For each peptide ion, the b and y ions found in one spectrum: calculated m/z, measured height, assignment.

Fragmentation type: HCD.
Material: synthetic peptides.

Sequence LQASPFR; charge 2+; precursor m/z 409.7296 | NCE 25
577.309   100 y(5)
242.150   25 b(2)
506.272   16 y(4)
705.368   14 y(6)
419.240   10 y(3)
353.188   4 y(6)^2
175.119   3 y(1)
313.187   3 b(3)
253.640   2 y(4)^2
322.187   1 y(2)

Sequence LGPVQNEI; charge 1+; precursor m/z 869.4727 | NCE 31
699.367   100 y(6)
495.293   59 b(5)
268.166   55 b(3)
738.378   54 b(7)
503.246   51 y(4)
367.234   50 b(4)
756.389   30 y(7)
609.336   15 b(6)

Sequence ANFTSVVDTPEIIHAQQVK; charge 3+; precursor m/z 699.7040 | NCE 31
581.833   100 y(10)^2
186.087   95 b(2)
1162.658   94 y(10)
710.394   57 y(6)
632.356   53 y(11)^2
739.404   53 y(13)^2
689.870   39 y(12)^2
823.478   38 y(7)
573.336   33 y(5)
1378.733   32 y(12)
333.156   25 b(3)
147.113   23 y(1)
832.454   23 y(15)^2
936.562   19 y(8)
1263.706   18 y(11)
882.978   15 y(16)^2
434.203   13 b(4)
788.938   13 y(14)^2
246.181   12 y(2)
1065.605   12 y(9)
1477.801   11 y(13)
355.701   4 y(6)^2
374.240   4 y(3)
468.785   4 y(8)^2
412.243   3 y(7)^2
521.235   3 b(5)

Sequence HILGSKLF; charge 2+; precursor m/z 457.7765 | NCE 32
251.150   100 b(2)
636.383   42 b(6)
375.237   35 b(7)^2
508.288   30 b(5)
664.403   27 y(6)
166.086   26 y(1)
279.170   23 y(2)
364.234   21 b(3)
407.265   11 y(3)
421.256   9 b(4)
777.487   9 y(7)
551.319   5 y(5)

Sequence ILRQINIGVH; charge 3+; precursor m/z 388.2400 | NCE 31
156.077   100 y(1)
312.167   25 y(3)
525.314   24 y(9)^2
511.335   20 b(4)
468.772   15 y(8)^2
425.251   12 y(4)
738.462   12 b(6)
255.145   9 y(2)
383.277   8 b(3)
539.294   8 y(5)
256.171   7 b(4)^2
624.419   7 b(5)
227.175   4 b(2)
369.735   2 b(6)^2

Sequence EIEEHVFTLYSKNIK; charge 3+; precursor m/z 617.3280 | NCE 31
752.430   100 y(6)
589.367   82 y(5)
804.425   62 y(13)^2
376.719   42 y(6)^2
147.113   36 y(1)
675.382   36 y(11)^2
865.514   30 y(7)
739.904   22 y(12)^2
1113.630   22 y(9)
243.134   20 b(2)
966.562   20 y(8)
374.240   18 y(3)
737.346   15 b(6)
985.463   14 b(8)
433.261   13 y(7)^2
502.335   13 y(4)
260.197   12 y(2)
606.853   11 y(10)^2
1212.699   10 y(10)
493.235   9 b(8)^2
557.319   9 y(9)^2
860.967   9 y(14)^2
884.415   8 b(7)
483.785   7 y(8)^2
295.187   6 y(5)^2
638.278   6 b(5)
674.825   4 b(11)^2
738.872   4 b(12)^2
1098.547   4 b(9)

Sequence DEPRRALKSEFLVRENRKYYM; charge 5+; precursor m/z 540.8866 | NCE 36
150.058   100 y(1)
591.815   23 b(10)^2
686.364   16 y(10)^2
313.122   13 y(2)
483.778   12 b(8)^2
437.716   11 y(6)^2
609.667   11 b(15)^3
629.822   11 y(9)^2
759.898   11 y(11)^2
245.077   9 b(2)
327.670   8 b(5)^2
506.934   8 y(11)^3
419.730   5 b(7)^2
566.653   5 b(14)^3
665.349   5 b(11)^2
363.188   4 b(6)^2
443.902   4 b(11)^3
394.879   3 b(10)^3
721.891   3 b(12)^2
824.419   3 y(12)^2
867.935   3 y(13)^2
351.865   1 b(9)^3
498.231   1 b(4)

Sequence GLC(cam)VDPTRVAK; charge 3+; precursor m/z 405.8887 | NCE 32
671.420   100 y(6)
336.214   66 y(6)^2
786.447   37 y(7)
171.113   15 b(2)
393.727   13 y(7)^2
523.277   13 y(9)^2
147.113   12 y(1)
574.367   11 y(5)
443.261   6 y(8)^2
218.150   5 y(2)
331.143   5 b(3)
473.319   3 y(4)
885.515   3 y(8)
899.440   3 b(8)
317.218   2 y(3)
450.224   1 b(8)^2

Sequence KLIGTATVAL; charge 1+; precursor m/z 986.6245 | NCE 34
784.493   100 b(8)
584.377   78 b(6)
685.424   76 b(7)
855.530   58 b(9)
355.270   53 b(3)
513.340   48 b(5)
412.292   23 b(4)
242.186   17 b(2)
203.139   6 y(2)
632.361   5 y(7)
745.445   5 y(8)
302.207   3 y(3)
403.255   3 y(4)
474.292   3 y(5)
858.529   2 y(9)

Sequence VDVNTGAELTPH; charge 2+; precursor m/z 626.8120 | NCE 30
253.130   100 y(2)
215.103   55 b(2)
724.362   55 y(7)
939.453   41 y(9)
825.410   37 y(8)
354.177   23 y(3)
156.077   22 y(1)
314.171   21 b(3)
596.304   17 y(5)
667.341   14 y(6)
428.214   10 b(4)
467.261   8 y(4)
529.262   8 b(5)
1038.521   7 y(10)
1153.548   7 y(11)
334.174   6 y(6)^2

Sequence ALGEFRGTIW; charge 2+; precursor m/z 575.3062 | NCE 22
205.097   100 y(1)
945.515   84 b(9)
965.484   84 y(8)
185.128   51 b(2)
779.420   18 y(6)
832.431   18 b(8)
318.181   16 y(2)
539.788   13 y(9)^2
483.246   11 y(8)^2
371.193   10 b(4)
473.261   10 b(9)^2
242.150   7 b(3)
416.719   7 b(8)^2
632.352   5 y(5)
674.362   5 b(6)
908.462   5 y(7)
476.250   3 y(4)
518.261   2 b(5)
731.383   1 b(7)

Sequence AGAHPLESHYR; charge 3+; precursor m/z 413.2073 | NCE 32
901.453   100 y(7)
691.316   88 y(5)
451.230   80 y(7)^2
562.273   66 y(4)
338.182   64 y(2)
804.400   59 y(6)
238.124   41 y(3)^2
337.162   37 b(4)
475.241   33 y(3)
281.640   31 y(4)^2
175.119   29 y(1)
129.066   20 b(2)
583.789   13 y(10)^2
519.759   12 y(8)^2
402.704   9 y(6)^2
547.299   9 b(6)
676.341   8 b(7)
434.215   5 b(5)
346.162   4 y(5)^2
763.373   4 b(8)
200.103   3 b(3)
338.674   1 b(7)^2

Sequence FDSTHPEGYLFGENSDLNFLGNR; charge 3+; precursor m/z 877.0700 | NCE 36
720.379   100 y(6)
833.463   94 y(7)
346.183   92 y(3)
1034.421   79 b(9)
459.267   73 y(4)
606.336   73 y(5)
588.241   60 b(5)
948.490   58 y(8)
1147.505   55 b(10)
1035.522   45 y(9)
1149.565   45 y(10)
175.119   38 y(1)
1335.629   27 y(12)
871.358   25 b(8)
289.162   14 y(2)
814.337   14 b(7)
1294.574   13 b(11)
1351.595   10 b(12)
1278.607   9 y(11)
1482.697   9 y(13)
263.103   8 b(2)
685.294   6 b(6)
350.135   5 b(3)
1480.638   5 b(13)
517.714   2 b(9)^2